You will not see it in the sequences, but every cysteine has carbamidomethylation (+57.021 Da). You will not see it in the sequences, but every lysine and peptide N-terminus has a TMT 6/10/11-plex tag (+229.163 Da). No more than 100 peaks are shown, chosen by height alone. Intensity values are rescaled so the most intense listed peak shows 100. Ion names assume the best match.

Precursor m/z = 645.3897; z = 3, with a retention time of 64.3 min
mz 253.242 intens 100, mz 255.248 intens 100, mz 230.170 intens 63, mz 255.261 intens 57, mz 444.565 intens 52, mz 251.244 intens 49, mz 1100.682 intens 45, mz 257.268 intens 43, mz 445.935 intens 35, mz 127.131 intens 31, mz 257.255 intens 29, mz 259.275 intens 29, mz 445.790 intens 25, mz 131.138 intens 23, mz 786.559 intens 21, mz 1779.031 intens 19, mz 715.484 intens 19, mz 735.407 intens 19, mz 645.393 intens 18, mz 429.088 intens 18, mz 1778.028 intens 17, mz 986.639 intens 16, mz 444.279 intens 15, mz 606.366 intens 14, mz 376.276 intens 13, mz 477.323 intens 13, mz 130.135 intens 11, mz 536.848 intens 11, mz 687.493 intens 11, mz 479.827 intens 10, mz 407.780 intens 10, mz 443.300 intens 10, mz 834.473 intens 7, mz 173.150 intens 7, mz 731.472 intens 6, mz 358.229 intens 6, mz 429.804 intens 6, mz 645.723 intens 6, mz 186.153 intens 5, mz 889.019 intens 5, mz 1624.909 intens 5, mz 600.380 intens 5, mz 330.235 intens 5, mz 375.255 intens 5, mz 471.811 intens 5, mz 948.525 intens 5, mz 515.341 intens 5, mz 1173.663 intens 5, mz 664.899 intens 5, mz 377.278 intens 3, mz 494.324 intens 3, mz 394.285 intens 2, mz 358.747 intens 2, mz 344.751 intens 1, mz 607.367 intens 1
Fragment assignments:
376.276 → y1
477.323 → y2
606.366 → y3
735.407 → y4
834.473 → y5
948.525 → y6
358.229 → b1
715.484 → b2
407.780 → b3(2+)
443.300 → b4(2+)
986.639 → b5
1100.682 → b6
600.380 → b7(2+)
664.899 → b8(2+)
330.235 → a1
687.493 → a2
786.559 → a3
645.393 → precursor(3+)
230.170 → cleaved tag
127.131 → reporter
130.135 → reporter
131.138 → reporter
377.278 → y1 iso1
607.367 → y3 iso1
645.723 → precursor(3+) iso1
Candidate: QKVATNVEETK
Probability: 0.99
Lower-ranked matches: none close
Modified residues: only the fixed ones
Mass error: +1.0 ppm
Share of listed intensity explained: 36%
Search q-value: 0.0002
Protein match: Apolipoprotein A-Ib (A0A3Q2D4Y7)
Taxon: Cyprinodon variegatus

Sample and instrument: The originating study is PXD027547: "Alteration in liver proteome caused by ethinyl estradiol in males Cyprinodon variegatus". The sample material stems from Cyprinodon variegatus. Sample details: run type: fraction series; material: liver; sex: male; TMT mix: 5 ethinyl estradiol 100 ng/L pools and 5 solvent control (DMSO) pools; time: 7 days exposure. enzyme=trypsin. The experiment used LTQ Orbitrap Elite as its mass spectrometer.